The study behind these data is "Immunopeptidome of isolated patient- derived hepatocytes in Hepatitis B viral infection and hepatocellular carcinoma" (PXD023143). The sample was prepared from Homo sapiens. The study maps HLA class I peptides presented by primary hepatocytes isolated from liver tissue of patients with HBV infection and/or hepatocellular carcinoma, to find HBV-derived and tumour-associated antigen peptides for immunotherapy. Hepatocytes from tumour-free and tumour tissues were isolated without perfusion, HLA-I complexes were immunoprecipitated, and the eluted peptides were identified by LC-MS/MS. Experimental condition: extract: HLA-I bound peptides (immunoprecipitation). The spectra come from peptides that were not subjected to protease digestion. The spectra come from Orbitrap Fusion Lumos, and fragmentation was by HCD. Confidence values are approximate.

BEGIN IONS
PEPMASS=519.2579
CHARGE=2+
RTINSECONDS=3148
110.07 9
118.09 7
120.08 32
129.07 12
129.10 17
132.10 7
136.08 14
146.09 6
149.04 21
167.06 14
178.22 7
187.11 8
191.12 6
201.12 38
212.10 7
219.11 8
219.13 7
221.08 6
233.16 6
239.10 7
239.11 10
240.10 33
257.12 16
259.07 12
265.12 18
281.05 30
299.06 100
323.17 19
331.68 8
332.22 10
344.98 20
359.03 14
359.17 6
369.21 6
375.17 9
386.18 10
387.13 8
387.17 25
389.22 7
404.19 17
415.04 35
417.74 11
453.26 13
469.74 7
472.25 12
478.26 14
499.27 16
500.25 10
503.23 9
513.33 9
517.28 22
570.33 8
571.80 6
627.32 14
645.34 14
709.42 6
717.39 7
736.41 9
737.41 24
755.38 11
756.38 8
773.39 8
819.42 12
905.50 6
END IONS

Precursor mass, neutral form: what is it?
Neutral mass: 1036.501 Da; formula: (m/z − 1.00728) × 2.

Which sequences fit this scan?
QQFIQQM(+15.99)V (0.99)

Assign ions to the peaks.
| m/z | ion |
|---|---|
| 118.09 | y1 |
| 120.08 | imm. F |
| 201.12 | y2-CH4SO |
| 239.11 | b2-H2O |
| 240.10 | b2-NH3 |
| 257.12 | b2 |
| 265.12 | y2 |
| 375.17 | y3-H2O |
| 386.18 | b3-H2O |
| 387.17 | b3-NH3 |
| 389.22 | internal-QFI |
| 404.19 | b3 |
| 499.27 | b4-H2O |
| 500.25 | b4-NH3 |
| 503.23 | y4-H2O |
| 517.28 | b4 |
| 570.33 | y5-CH4SO |
| 627.32 | b5-H2O |
| 645.34 | b5 |
| 717.39 | y6-CH4SO |
| 755.38 | b6-H2O |
| 773.39 | b6 |

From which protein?
Ubiquilin-2 (UBQLN2, Q9UHD9), residues 557 to 564.

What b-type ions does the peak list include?
b2, b3, b4, b5 and b6.

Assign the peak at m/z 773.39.
m/z: 773.39 | Ion: b6 | Description: the first 6 residues (QQFIQQ), charge 1+

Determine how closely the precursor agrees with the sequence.
The calculated m/z comes out at 519.2579, for an error of +0.1 ppm.